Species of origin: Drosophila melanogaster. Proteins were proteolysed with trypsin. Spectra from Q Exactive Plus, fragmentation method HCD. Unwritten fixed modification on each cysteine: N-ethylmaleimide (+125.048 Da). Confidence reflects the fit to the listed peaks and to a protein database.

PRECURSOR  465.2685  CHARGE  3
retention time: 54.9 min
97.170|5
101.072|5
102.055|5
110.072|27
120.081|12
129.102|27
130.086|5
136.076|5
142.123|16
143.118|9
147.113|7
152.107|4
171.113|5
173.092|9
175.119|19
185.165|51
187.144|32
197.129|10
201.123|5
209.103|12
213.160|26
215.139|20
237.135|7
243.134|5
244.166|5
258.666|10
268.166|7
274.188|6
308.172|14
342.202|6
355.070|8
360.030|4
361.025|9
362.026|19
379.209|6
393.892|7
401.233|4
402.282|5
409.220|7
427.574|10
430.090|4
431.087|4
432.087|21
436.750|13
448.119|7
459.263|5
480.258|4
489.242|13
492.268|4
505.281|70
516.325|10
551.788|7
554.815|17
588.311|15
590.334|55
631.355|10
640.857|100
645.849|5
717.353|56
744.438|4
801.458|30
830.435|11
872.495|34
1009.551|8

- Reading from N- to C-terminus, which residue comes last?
  It is arginine (R).

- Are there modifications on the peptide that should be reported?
  No, none.

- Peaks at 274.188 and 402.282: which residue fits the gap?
  Between the peaks lies a gap of 128.094, matching lysine (K), for which the residue mass is 128.095.

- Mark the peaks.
  y1 (175.119); y2 (274.188); y3 (402.282); y4 (516.325); y4 2+ (258.666); y5 (631.355); y6 (744.438); y7 (801.458); y7 2+ (401.233); y8 (872.495); y8 2+ (436.750); y9 (1009.551); y9 2+ (505.281); y10 2+ (554.815); y11 2+ (590.334); y11 3+ (393.892); y12 2+ (640.857); y12 3+ (427.574); b2 (215.139); b2-H2O (197.129); b3-H2O (268.166); a2 (187.144); parent-H2O 3+ (459.263); internal-AV-CO (143.118); internal-AV (171.113); internal-TA (173.092); internal-HA (209.103); internal-VH (237.135); internal-AVH (308.172); internal-AVHA (379.209); internal-TAVH (409.220); imm H (110.072)

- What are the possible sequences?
  ITAVHAGIDNKVR
Est. probability: 99%
Another precursor seems to contribute: VLEVNAER, charge 2, m/z 465.26; its peaks: b2 (213.160); b3 (342.202); y4 (489.242); y5 (588.311); y6 (717.353); y7 (830.435)